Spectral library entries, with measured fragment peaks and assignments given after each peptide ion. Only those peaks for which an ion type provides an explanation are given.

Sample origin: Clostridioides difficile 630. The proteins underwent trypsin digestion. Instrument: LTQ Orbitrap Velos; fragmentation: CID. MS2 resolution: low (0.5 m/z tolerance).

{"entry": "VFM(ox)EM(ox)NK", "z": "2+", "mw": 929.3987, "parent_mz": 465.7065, "masses": [219.09, 247.12, 261.10, 342.68, 394.19, 408.26, 416.22, 456.94, 519.24, 523.15, 537.20, 538.22, 666.35, 670.30, 684.28, 685.25, 767.35, 784.33, 831.32, 832.41], "heights": [29, 20, 3, 6, 7, 6, 42, 61, 2, 4, 26, 3, 3, 5, 100, 17, 2, 3, 15, 3], "ion": ["a_2", "b_2", "y_2", "y_5++", "b_3", "y_3", "y_6++", "p-H2O++", "y_4-H2O", "b_4", "y_4", "y_4 M+1", "y_5-H2O", "b_5", "y_5", "y_5 M+1", "b_6-NH3", "b_6", "y_6", "y_6 M+1"]}
Confidence: confident

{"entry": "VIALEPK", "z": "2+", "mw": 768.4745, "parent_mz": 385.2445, "masses": [185.14, 213.15, 244.19, 284.24, 373.36, 486.37, 526.47, 527.55, 557.38, 670.48], "heights": [25, 25, 3, 3, 3, 5, 4, 1, 100, 3], "ion": ["a_2", "b_2", "y_2", "b_3", "y_3", "y_4", "b_5", "b_5 M+1", "y_5", "y_6"]}
Confidence: confident

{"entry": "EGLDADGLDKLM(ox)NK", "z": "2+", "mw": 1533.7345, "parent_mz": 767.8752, "masses": [397.16, 408.23, 468.06, 521.30, 561.01, 583.32, 601.23, 618.33, 640.36, 649.42, 650.37, 703.59, 759.08, 886.46, 917.60, 934.57, 935.59, 1049.61, 1050.67, 1109.70, 1120.66, 1121.60, 1127.63, 1256.66], "heights": [4, 3, 7, 4, 15, 4, 6, 4, 2, 10, 3, 9, 100, 5, 2, 22, 7, 6, 3, 2, 7, 3, 2, 2], "ion": ["b_4-H2O", "y_3", "y_8++", "y_4", "y_10++", "b_6-H2O", "b_6", "y_11++", "b_7-H2O", "y_5", "y_5 M+1", "y_13++", "p-H2O++", "b_9", "y_8-NH3", "y_8", "y_8 M+1", "y_9", "y_9 M+1", "b_11-H2O", "y_10", "y_10 M+1", "b_11", "b_12-H2O"]}
Confidence: confident

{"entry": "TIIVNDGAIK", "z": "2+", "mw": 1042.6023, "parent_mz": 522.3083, "masses": [187.11, 215.09, 328.20, 415.23, 427.31, 503.45, 617.35, 716.39, 717.43, 829.50, 830.45, 897.45], "heights": [21, 19, 7, 9, 4, 13, 14, 28, 2, 100, 4, 2], "ion": ["a_2", "b_2", "b_3", "y_8++", "b_4", "y_5", "y_6", "y_7", "y_7 M+1", "y_8", "y_8 M+1", "b_9"]}
Confidence: confident

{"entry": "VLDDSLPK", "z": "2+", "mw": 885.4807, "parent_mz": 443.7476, "masses": [185.12, 213.08, 244.13, 328.19, 357.30, 425.05, 559.35, 643.36, 674.33, 787.42], "heights": [21, 17, 5, 4, 3, 26, 4, 4, 100, 10], "ion": ["a_2", "b_2", "y_2", "b_3", "y_3", "b_4-H2O", "y_5", "b_6", "y_6", "y_7"]}
Confidence: probable